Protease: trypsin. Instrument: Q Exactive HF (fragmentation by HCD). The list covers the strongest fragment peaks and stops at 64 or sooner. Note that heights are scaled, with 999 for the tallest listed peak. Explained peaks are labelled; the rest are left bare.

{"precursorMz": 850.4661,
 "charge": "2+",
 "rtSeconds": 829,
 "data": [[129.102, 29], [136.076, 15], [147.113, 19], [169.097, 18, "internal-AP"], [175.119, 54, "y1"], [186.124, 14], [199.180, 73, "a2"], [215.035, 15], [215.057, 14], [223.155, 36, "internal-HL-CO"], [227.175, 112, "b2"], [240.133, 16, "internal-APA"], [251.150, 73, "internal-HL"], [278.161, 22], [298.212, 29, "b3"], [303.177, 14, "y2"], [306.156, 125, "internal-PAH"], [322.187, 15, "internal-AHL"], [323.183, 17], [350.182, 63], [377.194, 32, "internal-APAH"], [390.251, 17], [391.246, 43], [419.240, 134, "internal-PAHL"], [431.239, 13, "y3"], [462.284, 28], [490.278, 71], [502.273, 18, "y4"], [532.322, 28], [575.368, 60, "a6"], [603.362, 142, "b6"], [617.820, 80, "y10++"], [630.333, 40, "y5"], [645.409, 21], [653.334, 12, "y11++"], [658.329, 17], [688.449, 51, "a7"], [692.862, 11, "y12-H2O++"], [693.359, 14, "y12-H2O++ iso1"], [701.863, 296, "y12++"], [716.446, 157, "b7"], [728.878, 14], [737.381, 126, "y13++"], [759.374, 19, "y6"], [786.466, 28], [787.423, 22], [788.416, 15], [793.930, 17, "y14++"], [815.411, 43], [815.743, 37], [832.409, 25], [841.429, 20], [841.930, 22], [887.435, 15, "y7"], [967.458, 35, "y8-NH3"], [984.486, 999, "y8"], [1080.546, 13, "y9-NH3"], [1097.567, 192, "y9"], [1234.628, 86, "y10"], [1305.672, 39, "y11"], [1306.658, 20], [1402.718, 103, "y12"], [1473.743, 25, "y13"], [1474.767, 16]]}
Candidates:
1. ILAPAHLPQEQAQQR [confident, 99%]
PTMs: none
Formula: C74H122N24O22
Mass error: +0.6 ppm
Bond coverage: 14 of 14
Measured neutral mass: 1698.918 Da